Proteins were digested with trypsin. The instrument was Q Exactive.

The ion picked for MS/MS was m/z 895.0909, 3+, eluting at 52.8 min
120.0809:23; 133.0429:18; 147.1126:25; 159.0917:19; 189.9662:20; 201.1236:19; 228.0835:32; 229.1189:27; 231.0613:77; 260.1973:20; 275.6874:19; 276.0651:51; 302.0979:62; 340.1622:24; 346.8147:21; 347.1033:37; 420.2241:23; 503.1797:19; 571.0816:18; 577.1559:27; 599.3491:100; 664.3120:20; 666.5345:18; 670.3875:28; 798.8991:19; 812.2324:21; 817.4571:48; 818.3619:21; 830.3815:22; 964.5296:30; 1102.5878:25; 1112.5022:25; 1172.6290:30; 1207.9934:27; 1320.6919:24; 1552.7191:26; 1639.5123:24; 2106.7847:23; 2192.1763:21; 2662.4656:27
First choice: DDAC[Carbamidomethyl]DLLVANNYFAHFFAPQNLK
Reliability: 99%
Chemical formula: C122H175N31O36S
Theoretical neutral mass: 2682.2537 Da
Mass error: -1.0 ppm
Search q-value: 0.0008
Matched peaks: [(120.08, "imm(F)"), (133.04, "imm(C(cam))"), (147.11, "y1"), (201.12, "int DL-CO"), (229.12, "int DL"), (231.06, "b2"), (260.20, "y2"), (276.07, "int C[Carbamidomethyl]D"), (302.10, "b3"), (340.16, "int PQN"), (347.10, "int DAC[Carbamidomethyl]"), (577.16, "b5"), (599.35, "y5"), (670.39, "y6"), (798.90, "y13++"), (817.46, "y7"), (964.53, "y8"), (1172.63, "y10")]